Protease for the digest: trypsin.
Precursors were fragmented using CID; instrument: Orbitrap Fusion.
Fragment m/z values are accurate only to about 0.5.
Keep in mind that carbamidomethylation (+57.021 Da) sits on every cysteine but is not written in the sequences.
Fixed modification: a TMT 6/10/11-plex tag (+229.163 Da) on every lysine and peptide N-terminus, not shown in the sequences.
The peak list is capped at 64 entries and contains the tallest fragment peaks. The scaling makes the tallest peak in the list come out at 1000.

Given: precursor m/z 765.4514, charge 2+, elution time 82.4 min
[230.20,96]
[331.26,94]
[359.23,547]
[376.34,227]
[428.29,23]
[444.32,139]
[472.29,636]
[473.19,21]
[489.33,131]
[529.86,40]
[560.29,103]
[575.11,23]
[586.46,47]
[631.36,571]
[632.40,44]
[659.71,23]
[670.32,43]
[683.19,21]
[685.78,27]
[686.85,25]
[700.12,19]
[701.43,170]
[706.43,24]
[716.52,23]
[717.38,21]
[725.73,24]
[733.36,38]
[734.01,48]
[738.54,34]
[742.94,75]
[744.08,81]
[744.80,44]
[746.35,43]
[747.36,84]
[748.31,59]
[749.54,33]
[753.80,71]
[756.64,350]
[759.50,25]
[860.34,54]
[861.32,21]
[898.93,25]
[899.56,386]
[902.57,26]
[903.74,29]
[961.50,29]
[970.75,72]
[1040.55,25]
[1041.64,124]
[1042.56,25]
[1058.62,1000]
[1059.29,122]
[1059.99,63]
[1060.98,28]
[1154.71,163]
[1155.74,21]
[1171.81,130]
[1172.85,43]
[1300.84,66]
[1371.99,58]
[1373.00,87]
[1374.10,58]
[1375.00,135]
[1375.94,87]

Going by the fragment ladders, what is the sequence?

The precursor has m/z 765.4514 and charge 2+, which gives a neutral mass of 1528.888 Da.

y series | from C-terminus | start H2O + H+ (19.018):
y1 376.34: +357.32 = K(+229.16)
y2 489.33: +112.99 = L/I
y3 560.29: +70.96 = A
y4 631.36: +71.07 = A
y(n) 961.50: +330.14 = a gap of unknown composition
y(n) 1058.62: +97.12 = P
y(n) 1171.81: +113.19 = L/I
MH+ - last y ion: 358.09 = E with the terminal +229.16

In the b series, reading runs from the N-terminus and begins at a proton (1.007):
b1 359.23: +358.22 = E with the terminal +229.16
b2 472.29: +113.06 = L/I
b4 670.32: +198.03 = a gap that fits P + T, or V + V (order open)
b6 899.56: +229.24 = a gap that fits D + N, or Q + T (order open)
b8 1041.64: +142.08 = maybe A + A
b9 1154.71: +113.07 = L/I
Step from the final b ion to the whole peptide (MH+ - H2O): 357.17 = K(+229.16)

The complement of y 961.50 lies 100.92 from b 670.32: T

What the steps support is ELPT[gap 229.24]AALK; they leave the rest open. L is written for L/I.

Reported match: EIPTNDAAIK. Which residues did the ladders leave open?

229.24 Da is ND, whose residues add up to 229.070.
The whole peptide comes to 1528.887 Da, against 1528.888 measured.

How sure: 0.99
Peak assignments:
* 331.26 = a1
* 359.23 = b1
* 376.34 = y1
* 444.32 = a2
* 472.29 = b2
* 473.19 = b2 13C
* 489.33 = y2
* 529.86 = y8^2+
* 560.29 = y3
* 586.46 = y9^2+
* 631.36 = y4
* 632.40 = y4 13C
* 670.32 = b4
* 756.64 = p-18^2+
* 899.56 = b6
* 961.50 = y7
* 1040.55 = y8-18
* 1041.64 = b8
* 1042.56 = b8 13C
* 1058.62 = y8
* 1154.71 = b9
* 1155.74 = b9 13C
* 1171.81 = y9
* 1172.85 = y9 13C